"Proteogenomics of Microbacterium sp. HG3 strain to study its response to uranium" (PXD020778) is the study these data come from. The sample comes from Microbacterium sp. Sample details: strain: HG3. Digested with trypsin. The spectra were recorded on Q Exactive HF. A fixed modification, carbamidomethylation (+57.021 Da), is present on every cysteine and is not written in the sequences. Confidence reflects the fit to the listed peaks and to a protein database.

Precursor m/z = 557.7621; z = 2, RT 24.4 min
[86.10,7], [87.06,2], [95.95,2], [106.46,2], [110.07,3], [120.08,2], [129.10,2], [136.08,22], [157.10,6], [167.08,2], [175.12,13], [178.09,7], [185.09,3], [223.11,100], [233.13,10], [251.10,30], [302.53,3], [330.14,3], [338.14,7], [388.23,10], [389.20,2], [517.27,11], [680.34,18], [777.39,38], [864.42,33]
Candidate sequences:
* SYSPYENVR 99%
Modified residues: none
Chemical formula: C49H71N13O17
Monoisotopic mass: 1113.5091 Da
Intensity explained: 88%
Cleavages seen: 6 of 8
Precursor neutral mass: 1113.510 Da
Order taken from the database: S1-Y2, N7-V8
Peak annotations: 87.06 immonium N, 136.08 immonium Y, 157.10 SP-CO internal, 167.08 SP-H2O internal, 175.12 y1, 185.09 SP internal, 223.11 a2, 251.10 b2, 338.14 b3, 388.23 y3, 389.20 y6++, 517.27 y4, 680.34 y5, 777.39 y6, 864.42 y7